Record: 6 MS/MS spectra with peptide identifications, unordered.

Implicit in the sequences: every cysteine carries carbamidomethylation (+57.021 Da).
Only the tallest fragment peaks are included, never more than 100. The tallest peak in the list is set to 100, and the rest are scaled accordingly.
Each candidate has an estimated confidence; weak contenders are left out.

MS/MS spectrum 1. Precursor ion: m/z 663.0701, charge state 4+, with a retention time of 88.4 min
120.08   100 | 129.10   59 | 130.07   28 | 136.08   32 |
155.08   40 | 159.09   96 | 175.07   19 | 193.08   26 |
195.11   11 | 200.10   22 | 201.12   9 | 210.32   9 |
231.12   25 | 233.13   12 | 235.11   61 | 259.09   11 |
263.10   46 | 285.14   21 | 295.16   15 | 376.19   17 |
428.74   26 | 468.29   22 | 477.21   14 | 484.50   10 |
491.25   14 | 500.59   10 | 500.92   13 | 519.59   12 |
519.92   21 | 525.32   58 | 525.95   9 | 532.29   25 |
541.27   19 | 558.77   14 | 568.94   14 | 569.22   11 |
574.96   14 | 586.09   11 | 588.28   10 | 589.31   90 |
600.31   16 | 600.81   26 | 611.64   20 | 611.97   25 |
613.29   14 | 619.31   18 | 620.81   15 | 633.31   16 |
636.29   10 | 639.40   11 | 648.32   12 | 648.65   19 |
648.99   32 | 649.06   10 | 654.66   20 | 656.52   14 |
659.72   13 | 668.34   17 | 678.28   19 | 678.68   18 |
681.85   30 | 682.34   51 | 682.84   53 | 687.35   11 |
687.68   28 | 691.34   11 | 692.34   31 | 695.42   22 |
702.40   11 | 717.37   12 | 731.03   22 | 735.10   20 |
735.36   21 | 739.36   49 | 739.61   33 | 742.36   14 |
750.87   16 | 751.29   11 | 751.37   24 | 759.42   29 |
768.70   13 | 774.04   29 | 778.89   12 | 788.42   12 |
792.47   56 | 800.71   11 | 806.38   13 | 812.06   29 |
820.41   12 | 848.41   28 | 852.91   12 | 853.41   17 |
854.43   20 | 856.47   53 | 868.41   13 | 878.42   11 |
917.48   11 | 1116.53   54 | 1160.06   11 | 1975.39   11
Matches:
- DFLQGRMPGNPYSSNEPGIGPLM[+15.9949]R: high
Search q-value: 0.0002
Precursor neutral mass: 2648.251 Da
Peak assignments: 120.08 imm F | 136.08 imm Y | 235.11 a(2) | 263.10 b(2) | 295.16 y(5)^2 | 376.19 b(3) | 428.74 y(8)^2 | 468.29 y(4)-CH4SO | 525.32 y(5)-CH4SO | 532.29 y(4) | 541.27 y(10)-H2O^2 | 558.77 b(10)^2 | 589.31 y(5) | 678.28 internal-PYSSNE | 695.42 y(7)-CH4SO | 702.40 y(6) | 717.37 b(6) | 759.42 y(7) | 792.47 y(8)-CH4SO | 848.41 b(7) | 852.91 y(16)^2 | 853.41 y(16)^2 13C | 856.47 y(8) | 1116.53 b(10)

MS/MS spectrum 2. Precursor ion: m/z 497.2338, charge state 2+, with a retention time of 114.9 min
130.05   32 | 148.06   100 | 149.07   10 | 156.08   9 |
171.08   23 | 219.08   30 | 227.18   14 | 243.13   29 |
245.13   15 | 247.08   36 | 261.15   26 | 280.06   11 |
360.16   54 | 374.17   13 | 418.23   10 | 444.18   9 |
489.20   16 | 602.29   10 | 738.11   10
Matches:
- DMLLEMLE: very high
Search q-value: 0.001
Precursor neutral mass: 992.453 Da
Peak assignments: 130.05 y(1)-H2O | 148.06 y(1) | 219.08 a(2) | 227.18 internal-LL | 243.13 y(2)-H2O | 245.13 internal-ML | 247.08 b(2) | 261.15 y(2) | 360.16 b(3) | 374.17 y(3)-H2O | 602.29 b(5)

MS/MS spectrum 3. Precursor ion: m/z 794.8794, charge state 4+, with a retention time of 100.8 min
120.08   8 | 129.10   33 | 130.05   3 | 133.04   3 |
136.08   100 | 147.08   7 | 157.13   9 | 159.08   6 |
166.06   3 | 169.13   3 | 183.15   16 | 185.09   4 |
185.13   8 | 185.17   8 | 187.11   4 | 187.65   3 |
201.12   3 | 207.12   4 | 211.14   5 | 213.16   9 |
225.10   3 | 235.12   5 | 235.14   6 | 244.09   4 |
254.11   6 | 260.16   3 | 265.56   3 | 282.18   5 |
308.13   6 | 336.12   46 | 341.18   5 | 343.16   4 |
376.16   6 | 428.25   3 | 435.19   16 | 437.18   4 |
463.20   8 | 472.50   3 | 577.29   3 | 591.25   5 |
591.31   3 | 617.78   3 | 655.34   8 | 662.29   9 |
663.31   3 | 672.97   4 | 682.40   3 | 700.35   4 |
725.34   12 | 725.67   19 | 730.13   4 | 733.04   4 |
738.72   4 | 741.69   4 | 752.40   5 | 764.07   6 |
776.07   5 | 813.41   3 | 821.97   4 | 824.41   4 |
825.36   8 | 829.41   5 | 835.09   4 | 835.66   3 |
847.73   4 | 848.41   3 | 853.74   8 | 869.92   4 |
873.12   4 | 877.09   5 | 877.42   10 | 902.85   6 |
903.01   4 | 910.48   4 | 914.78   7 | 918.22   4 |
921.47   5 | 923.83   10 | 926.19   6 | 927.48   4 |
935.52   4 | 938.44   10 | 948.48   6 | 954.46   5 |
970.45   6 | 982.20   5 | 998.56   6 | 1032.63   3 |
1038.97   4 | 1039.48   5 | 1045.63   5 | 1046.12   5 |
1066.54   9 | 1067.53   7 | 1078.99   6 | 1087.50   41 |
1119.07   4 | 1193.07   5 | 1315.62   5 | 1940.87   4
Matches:
- DGYVLASSPIPHSDWNEELKLYAQSHGY: very high
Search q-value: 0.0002
Precursor neutral mass: 3175.488 Da
Peak assignments: 136.08 imm Y | 157.13 internal-LA-CO | 159.08 internal-AS | 183.15 internal-PI-CO | 185.09 internal-SP | 185.13 internal-LA | 185.17 internal-VL-CO | 207.12 internal-PH-CO | 211.14 internal-PI | 213.16 internal-VL | 225.10 internal-HS | 235.12 internal-PH | 244.09 internal-NE | 308.13 a(3) | 336.12 b(3) | 343.16 internal-ASSP | 376.16 y(3) | 435.19 b(4) | 463.20 y(4) | 591.25 y(5) | 662.29 y(6) | 725.34 y(18)^3 | 725.67 y(18)^3 13C | 824.41 y(21)^3 | 825.36 y(7) | 877.09 y(23)^3 | 877.42 y(23)^3 13C | 914.78 y(24)^3 | 938.44 y(8) | 970.45 y(16)^2 | 1038.97 y(17)^2 | 1066.54 y(9) | 1078.99 y(18)-NH3^2 | 1087.50 y(18)^2

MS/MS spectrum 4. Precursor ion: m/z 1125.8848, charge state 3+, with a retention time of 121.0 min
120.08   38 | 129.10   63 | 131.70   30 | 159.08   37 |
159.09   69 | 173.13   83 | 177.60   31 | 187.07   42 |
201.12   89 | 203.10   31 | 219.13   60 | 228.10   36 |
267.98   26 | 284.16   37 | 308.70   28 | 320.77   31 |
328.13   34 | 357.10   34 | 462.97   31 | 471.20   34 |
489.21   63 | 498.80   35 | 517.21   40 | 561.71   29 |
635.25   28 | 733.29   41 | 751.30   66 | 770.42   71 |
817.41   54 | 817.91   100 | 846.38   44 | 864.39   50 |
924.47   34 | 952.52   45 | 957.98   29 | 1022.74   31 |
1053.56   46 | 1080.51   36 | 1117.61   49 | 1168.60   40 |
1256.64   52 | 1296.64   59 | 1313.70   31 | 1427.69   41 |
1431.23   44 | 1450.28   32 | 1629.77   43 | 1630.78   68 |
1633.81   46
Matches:
- DASGWSFIAQQKSNLITTMENTKFGGVGTSLS: high
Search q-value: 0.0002
Precursor neutral mass: 3374.633 Da
Peak assignments: 120.08 imm F | 159.08 a(2) | 159.09 imm W | 187.07 b(2) | 201.12 y(2)-H2O | 203.10 internal-TT | 219.13 y(2) | 489.21 a(5) | 517.21 b(5) | 733.29 b(7)-H2O | 751.30 b(7) | 817.41 b(15)^2 | 817.91 b(15)^2 13C | 846.38 b(8)-H2O | 864.39 b(8) | 924.47 b(17)^2 | 952.52 y(10) | 1053.56 y(11) | 1256.64 y(24)^2 | 1296.64 y(13) | 1427.69 y(14) | 1629.77 y(16) | 1630.78 y(16) 13C | 1633.81 b(15)

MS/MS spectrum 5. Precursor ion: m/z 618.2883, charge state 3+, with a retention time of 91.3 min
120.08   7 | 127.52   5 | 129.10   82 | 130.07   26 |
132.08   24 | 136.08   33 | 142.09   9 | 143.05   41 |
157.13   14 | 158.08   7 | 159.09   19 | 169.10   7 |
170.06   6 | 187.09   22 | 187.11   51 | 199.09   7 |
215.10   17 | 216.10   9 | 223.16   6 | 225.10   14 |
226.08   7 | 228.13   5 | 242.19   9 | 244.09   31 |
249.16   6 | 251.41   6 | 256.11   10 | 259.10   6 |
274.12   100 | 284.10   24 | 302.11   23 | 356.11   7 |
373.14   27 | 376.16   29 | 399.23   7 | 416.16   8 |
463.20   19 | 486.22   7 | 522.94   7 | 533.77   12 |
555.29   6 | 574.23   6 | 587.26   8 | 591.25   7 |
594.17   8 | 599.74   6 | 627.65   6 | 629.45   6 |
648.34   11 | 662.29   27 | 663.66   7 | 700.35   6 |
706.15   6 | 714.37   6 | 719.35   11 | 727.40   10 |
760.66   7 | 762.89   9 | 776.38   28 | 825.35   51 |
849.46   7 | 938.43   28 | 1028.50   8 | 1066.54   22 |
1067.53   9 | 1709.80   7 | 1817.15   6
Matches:
- DWNEELKLYAQSHGY: very high
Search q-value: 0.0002
Precursor neutral mass: 1851.843 Da
Peak assignments: 136.08 imm Y | 159.09 imm W | 216.10 internal-QS | 225.10 internal-SH | 226.08 internal-NE-H2O | 242.19 internal-LK | 244.09 internal-NE | 274.12 a(2) | 284.10 b(2)-H2O | 302.11 b(2) | 373.14 internal-NEE | 376.16 y(3) | 416.16 b(3) | 463.20 y(4) | 486.22 internal-NEEL | 533.77 y(9)^2 | 574.23 y(5)-NH3 | 591.25 y(5) | 662.29 y(6) | 719.35 y(12)^2 | 776.38 y(13)^2 | 825.35 y(7) | 938.43 y(8) | 1028.50 b(8) | 1066.54 y(9)

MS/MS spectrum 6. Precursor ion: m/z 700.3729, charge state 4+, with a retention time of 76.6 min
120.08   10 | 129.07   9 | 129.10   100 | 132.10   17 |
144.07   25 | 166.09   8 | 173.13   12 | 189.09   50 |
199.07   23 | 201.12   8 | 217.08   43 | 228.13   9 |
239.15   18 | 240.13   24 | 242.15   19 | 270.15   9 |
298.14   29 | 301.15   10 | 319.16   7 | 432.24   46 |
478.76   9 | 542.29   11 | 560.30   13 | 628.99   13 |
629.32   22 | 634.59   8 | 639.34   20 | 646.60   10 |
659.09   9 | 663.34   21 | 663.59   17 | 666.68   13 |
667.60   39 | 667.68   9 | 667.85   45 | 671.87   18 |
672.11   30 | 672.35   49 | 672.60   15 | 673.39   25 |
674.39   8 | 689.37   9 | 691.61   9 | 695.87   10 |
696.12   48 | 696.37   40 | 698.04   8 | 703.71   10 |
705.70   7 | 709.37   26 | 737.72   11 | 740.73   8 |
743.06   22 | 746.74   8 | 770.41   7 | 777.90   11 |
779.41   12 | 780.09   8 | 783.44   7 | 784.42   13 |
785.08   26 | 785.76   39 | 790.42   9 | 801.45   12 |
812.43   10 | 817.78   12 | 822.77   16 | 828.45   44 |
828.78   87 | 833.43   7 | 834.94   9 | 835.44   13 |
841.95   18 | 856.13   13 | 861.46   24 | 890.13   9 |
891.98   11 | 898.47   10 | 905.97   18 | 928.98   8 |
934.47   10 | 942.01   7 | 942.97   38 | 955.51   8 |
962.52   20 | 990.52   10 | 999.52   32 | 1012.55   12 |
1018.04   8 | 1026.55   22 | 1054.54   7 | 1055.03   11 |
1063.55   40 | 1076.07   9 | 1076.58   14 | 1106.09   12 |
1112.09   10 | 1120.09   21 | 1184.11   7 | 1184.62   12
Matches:
- DTVQKLRDENAERLSEIQLQKGDL: very high
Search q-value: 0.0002
Precursor neutral mass: 2797.462 Da
Peak assignments: 132.10 y(1) | 189.09 a(2) | 199.07 b(2)-H2O | 217.08 b(2) | 298.14 b(3)-H2O | 301.15 internal-KGD | 432.24 y(4) | 478.76 b(8)^2 | 542.29 y(5)-H2O | 560.30 y(5) | 628.99 b(16)^3 | 666.68 b(17)^3 | 673.39 y(6) | 695.87 p-H2O^4 | 696.12 p-NH3^4 | 696.37 p-NH3^4 13C | 709.37 b(18)^3 | 743.06 y(19)^3 | 783.44 y(7)-H2O | 784.42 y(7)-NH3 | 785.76 y(20)^3 | 801.45 y(7) | 828.45 y(21)^3 | 828.78 y(21)^3 13C | 834.94 b(14)^2 | 835.44 b(14)^2 13C | 861.46 y(22)^3 | 934.47 b(16)-NH3^2 | 942.97 b(16)^2 | 990.52 b(17)-H2O^2 | 999.52 b(17)^2 | 1026.55 y(9)-NH3 | 1054.54 b(18)-H2O^2 | 1055.03 b(18)-NH3^2 | 1063.55 b(18)^2 | 1120.09 b(19)^2 | 1184.11 b(20)^2 | 1184.62 b(20)^2 13C

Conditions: Peptides were generated by digestion with Asp-N. For these measurements the instrument was Orbitrap Exploris 480 and fragmentation was done by HCD.